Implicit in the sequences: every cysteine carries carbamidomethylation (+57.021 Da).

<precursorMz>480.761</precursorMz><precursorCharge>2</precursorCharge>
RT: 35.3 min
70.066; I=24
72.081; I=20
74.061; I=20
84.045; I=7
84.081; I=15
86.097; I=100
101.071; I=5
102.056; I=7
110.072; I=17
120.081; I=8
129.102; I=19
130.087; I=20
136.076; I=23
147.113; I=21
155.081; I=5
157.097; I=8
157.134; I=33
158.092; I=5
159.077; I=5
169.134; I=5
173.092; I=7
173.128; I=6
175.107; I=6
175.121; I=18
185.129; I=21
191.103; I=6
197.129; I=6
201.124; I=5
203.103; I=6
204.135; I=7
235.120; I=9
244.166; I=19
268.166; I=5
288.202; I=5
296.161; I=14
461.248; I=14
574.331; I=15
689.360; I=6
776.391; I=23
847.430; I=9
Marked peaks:
74.061 immonium T
86.097 immonium L/I
157.134 a2
158.092 y1-NH3
159.077 internal-AS
175.121 y1
185.129 b2
244.166 a3
461.248 y4
574.331 y5
689.360 y6
776.391 y7
847.430 y8
Assignment: LASDIANTR (0.99)
Calculated monoisotopic mass: 959.5036 Da; Explained intensity: 50%; Backbone bonds with an ion: 6 of 8; Precursor neutral mass: 959.507 Da; Residues whose order the peaks leave open: A6-T8

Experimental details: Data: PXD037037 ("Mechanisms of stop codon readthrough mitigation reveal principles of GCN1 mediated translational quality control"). The study covers Caenorhabditis elegans and Homo sapiens. Peptides were produced with trypsin as the protease. The mass spectrometer used was Q Exactive HF, with HCD as the fragmentation method.